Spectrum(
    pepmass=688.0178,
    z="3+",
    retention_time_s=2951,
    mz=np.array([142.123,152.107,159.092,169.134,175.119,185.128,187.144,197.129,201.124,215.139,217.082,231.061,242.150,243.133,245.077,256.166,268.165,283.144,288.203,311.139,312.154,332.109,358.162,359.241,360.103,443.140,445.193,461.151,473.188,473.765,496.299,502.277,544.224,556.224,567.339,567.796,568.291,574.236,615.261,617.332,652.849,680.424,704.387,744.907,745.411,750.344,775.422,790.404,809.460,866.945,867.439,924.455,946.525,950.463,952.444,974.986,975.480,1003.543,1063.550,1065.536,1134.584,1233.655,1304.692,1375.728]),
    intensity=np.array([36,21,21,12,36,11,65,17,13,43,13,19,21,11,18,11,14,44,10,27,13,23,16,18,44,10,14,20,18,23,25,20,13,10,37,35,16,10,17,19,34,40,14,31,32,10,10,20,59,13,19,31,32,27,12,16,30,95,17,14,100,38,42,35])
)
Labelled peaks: 175.119: y1, 288.203: y2, 359.241: y3, 496.299: y4, 567.339: y5, 680.424: y6, 809.460: y7, 946.525: y8, 473.765: y8++, 1003.543: y9, 502.277: y9++, 1134.584: y10, 567.796: y10++, 1233.655: y11, 617.332: y11++, 1304.692: y12, 652.849: y12++, 1375.728: y13, 744.907: y14++, 866.945: y16++, 924.455: y17++, 974.986: y18++, 215.139: b2, 445.193: b4, 574.236: b5, 197.129: b2-H2O, 312.154: b3-H2O, 556.224: b5-H2O, 187.144: a2, 185.128: internal LA, 217.082: internal TD, 231.061: internal DD, 242.150: internal AAV, 243.133: internal EL, 245.077: internal DE, 256.166: internal LAA, 332.109: internal TDD, 358.162: internal DEL, 360.103: internal DDE, 461.151: internal TDDE, 473.188: internal DDEL, 745.411: y14++ 13C, 975.480: y18++ 13C
Candidate: LTDDELAAVMGHEIAHALR
Match probability: 95%
Close rivals: LTDDEIAAVMGHEIAHALR (prob. 5%)
The I/L forms fit the peaks equally well.
Modifications: none | Chemical formula: C88H144N26O29S | Theoretical neutral mass: 2061.0313 Da | Share of listed intensity explained: 76% | Cleavages seen: 18 of 18 | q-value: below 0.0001

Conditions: Digestion of the proteins employed trypsin. For these measurements the instrument was Q Exactive.